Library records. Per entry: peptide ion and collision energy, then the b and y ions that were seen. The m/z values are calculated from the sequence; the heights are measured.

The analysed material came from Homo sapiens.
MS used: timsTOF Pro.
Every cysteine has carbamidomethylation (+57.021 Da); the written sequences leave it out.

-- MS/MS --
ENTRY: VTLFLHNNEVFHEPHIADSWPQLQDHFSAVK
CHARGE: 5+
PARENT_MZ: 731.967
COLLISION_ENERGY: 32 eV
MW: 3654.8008
Peak m/z	I(rel)	label
314.207	520	b3
404.250	450	y4
461.276	661	b4
470.256	556	b8(2+)
522.777	640	y9(2+)
586.807	732	y10(2+)
635.333	921	y11(2+)
688.378	711	y6
711.419	141	b6
726.375	373	b12(2+)
728.373	711	y12(2+)
790.896	703	b13(2+)
803.405	506	y7
864.921	732	y15(2+)
907.952	478	b15(2+)
931.463	302	y8
1038.519	584	y18(2+)
1044.547	373	y9
1057.526	739	b18(2+)
1167.616	999	b10

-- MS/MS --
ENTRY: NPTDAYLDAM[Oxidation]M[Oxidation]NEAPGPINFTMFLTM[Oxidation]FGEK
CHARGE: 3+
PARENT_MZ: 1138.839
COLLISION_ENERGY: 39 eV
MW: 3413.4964
Peak m/z	I(rel)	label
313.151	768	b3
728.328	494	y6
775.362	571	b7
923.449	999	y16(2+)
988.481	99	y8

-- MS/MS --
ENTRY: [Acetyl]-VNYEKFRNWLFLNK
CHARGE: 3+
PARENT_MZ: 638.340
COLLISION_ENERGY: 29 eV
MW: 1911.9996
Peak m/z	I(rel)	label
261.156	533	y2
261.158	999	y4(2+)
374.240	407	y3
521.308	546	y4
547.275	609	b8(2+)
640.315	323	b9(2+)
770.391	852	b11(2+)
826.933	537	b12(2+)
829.446	353	y12(2+)

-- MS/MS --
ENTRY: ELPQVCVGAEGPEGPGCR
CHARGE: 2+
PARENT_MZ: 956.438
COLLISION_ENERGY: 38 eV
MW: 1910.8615
Peak m/z	I(rel)	label
489.224	472	y4
567.314	351	b5
826.413	638	b7
829.362	333	y8
883.434	333	b8
954.471	999	b9
958.405	906	y9
1086.463	592	y11
1345.562	546	y13

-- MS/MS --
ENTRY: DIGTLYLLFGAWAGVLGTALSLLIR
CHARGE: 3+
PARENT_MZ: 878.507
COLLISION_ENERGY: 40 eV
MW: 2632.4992
Peak m/z	I(rel)	label
387.187	636	b4
401.287	369	y3
500.271	745	b5
514.371	999	y4
601.403	557	y5
663.335	497	b6
714.487	497	y6
776.419	569	b7
785.524	708	y7
886.572	908	y8
889.503	490	b8
943.594	533	y9
1036.571	702	b9
1056.678	581	y10
1067.625	630	y20(2+)
1093.593	357	b10
1155.746	321	y11
1164.630	430	b11
1212.767	412	y12
1283.805	182	y13
1350.709	654	b12
1421.746	164	b13
1478.768	218	b14

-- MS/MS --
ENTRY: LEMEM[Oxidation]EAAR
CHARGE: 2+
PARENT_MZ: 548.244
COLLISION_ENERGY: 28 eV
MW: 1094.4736
Peak m/z	I(rel)	label
243.134	408	b2
246.156	283	y2
317.193	272	y3
374.174	147	b3
446.236	999	y4
503.217	619	b4
593.271	917	y5
650.252	333	b5
722.314	236	y6
779.295	175	b6
850.332	172	b7
853.354	283	y7
982.397	398	y8

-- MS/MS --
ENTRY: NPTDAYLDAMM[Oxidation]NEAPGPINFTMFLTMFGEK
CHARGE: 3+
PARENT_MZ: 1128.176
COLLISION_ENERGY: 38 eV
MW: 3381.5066
Peak m/z	I(rel)	label
333.177	695	y3
428.178	485	b4
480.245	847	y4
499.215	999	b5
611.286	405	y5
662.278	572	b6
712.333	442	y6
775.362	159	b7
838.415	536	y14(2+)
890.389	376	b8
915.452	485	y16(2+)
950.970	65	y17(2+)
961.426	898	b9
1092.467	434	b10
1103.526	449	y9
1204.574	507	y10
1353.545	398	b12
1553.625	319	b14

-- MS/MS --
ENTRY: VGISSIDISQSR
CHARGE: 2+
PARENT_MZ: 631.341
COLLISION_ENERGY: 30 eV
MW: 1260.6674
Peak m/z	I(rel)	label
270.181	598	b3
357.213	309	b4
390.210	232	y3
444.245	345	b5
477.242	381	y4
557.329	309	b6
590.326	314	y5
672.356	855	b7
705.353	654	y6
818.437	999	y7
905.469	335	y8
992.501	448	y9
1000.531	340	b10
1105.585	293	y10

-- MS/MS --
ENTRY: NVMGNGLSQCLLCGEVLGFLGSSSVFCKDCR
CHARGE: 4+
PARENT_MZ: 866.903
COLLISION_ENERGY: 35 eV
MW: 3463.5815
Peak m/z	I(rel)	label
578.271	631	y4
623.271	177	y10(2+)
708.324	242	y12(2+)
738.302	159	y5
810.369	339	y14(2+)
866.911	245	y15(2+)
901.420	177	b9
984.439	999	y7
1245.535	171	y10

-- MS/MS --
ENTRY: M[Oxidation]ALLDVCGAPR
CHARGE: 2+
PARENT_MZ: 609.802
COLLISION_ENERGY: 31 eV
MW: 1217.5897
Peak m/z	I(rel)	label
219.080	772	b2
560.261	280	y5
560.275	526	b5
659.343	999	b6
887.440	618	y8
1044.485	241	b10

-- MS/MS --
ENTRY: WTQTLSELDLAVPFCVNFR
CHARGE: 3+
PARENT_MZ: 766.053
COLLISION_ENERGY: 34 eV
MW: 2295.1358
Peak m/z	I(rel)	label
470.229	999	y7(2+)
517.241	960	b4
630.325	609	b5
695.329	468	y5
842.398	351	y6
939.451	796	y7
959.483	453	b8
1074.510	437	b9
1454.753	187	b13